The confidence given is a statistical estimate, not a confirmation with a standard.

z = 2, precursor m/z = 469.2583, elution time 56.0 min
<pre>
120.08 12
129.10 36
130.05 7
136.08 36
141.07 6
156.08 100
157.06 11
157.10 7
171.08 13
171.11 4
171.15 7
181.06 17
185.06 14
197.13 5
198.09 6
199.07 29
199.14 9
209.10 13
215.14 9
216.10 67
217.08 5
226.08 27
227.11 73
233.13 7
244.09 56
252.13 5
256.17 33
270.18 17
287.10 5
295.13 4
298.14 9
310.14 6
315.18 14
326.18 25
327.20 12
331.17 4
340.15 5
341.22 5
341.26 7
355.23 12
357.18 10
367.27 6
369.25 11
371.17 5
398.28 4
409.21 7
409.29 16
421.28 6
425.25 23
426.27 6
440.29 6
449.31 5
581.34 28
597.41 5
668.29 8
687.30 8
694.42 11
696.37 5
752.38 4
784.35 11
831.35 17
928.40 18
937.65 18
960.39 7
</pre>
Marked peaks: {"129.10": "internal-GV-CO", "156.08": "y1", "157.10": "internal-GV", "171.11": "internal-LG", "171.15": "internal-VV-CO", "199.14": "internal-VV", "209.10": "y2-H2O", "216.10": "a2", "226.08": "b2-H2O", "227.11": "y2", "244.09": "b2", "256.17": "internal-GVV", "270.18": "internal-LGV", "326.18": "y3", "340.15": "b3-NH3", "355.23": "internal-GVVV", "357.18": "b3", "369.25": "internal-LGVV", "425.25": "y4", "581.34": "y6", "694.42": "y7"}
Proposed sequence: NELGVVVAH (99%)
PTMs: none | Elemental formula: C41H68N12O13 | Monoisotopic mass: 936.5029 Da | Matched intensity: 58% | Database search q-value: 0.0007 | Species: Homo sapiens | Observed mass: 936.502 Da | Residues whose order the peaks leave open: N1-E2, G4-V5

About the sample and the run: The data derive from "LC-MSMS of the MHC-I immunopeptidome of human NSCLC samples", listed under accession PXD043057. Sample species: Homo sapiens. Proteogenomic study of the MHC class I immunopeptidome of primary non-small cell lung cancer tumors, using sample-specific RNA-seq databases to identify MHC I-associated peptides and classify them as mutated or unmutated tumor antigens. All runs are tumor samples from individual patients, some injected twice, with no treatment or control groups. Sample conditions: material: lung tumor tissue; clinical group: non-small cell lung carcinoma; extract: MHC class I immunoprecipitation (W6/32), eluted peptides. No digest: the peptides were measured without adding a protease. Instrument = orbitrap.